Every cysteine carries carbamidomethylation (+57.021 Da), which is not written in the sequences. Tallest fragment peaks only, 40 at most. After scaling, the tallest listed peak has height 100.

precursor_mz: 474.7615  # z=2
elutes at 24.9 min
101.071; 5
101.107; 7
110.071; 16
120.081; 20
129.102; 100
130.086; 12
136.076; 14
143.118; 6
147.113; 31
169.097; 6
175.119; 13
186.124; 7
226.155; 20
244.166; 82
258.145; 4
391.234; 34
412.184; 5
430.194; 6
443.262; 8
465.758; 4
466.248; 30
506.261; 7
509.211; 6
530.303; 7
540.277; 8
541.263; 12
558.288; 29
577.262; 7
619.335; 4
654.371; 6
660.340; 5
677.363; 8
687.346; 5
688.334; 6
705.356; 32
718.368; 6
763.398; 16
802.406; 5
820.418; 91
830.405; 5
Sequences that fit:
* KEKGDFPK	99%
PTMs: none | Formula: C43H69N11O13 | Theoretical neutral mass: 947.5076 Da | Mass error: +0.9 ppm | Matched intensity: 82% | Bonds covered: 6 of 7
Annotation:
- 101.107: a1
- 120.081: immonium F
- 129.102: y1-H2O
- 130.086: y1-NH3
- 147.113: y1
- 186.124: int. KG
- 226.155: y2-H2O
- 244.166: y2
- 258.145: b2
- 391.234: y3
- 430.194: int. EKGD
- 443.262: b4
- 465.758: prec-H2O^2
- 466.248: prec-NH3^2
- 506.261: y4
- 540.277: b5-H2O
- 541.263: b5-NH3
- 558.288: b5
- 677.363: a6
- 687.346: b6-H2O
- 688.334: b6-NH3
- 705.356: b6
- 802.406: b7
- 820.418: y7

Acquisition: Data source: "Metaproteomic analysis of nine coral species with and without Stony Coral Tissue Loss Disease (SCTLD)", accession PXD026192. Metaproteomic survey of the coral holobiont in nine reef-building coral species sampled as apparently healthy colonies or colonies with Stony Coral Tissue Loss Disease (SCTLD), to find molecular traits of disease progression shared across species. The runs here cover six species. Conditions of this sample: organism: Meandrina meandrites; material: coral nubbin (tissue with skeleton). Enzymatic digestion was performed using trypsin. The instrument in this experiment was Orbitrap Fusion Lumos.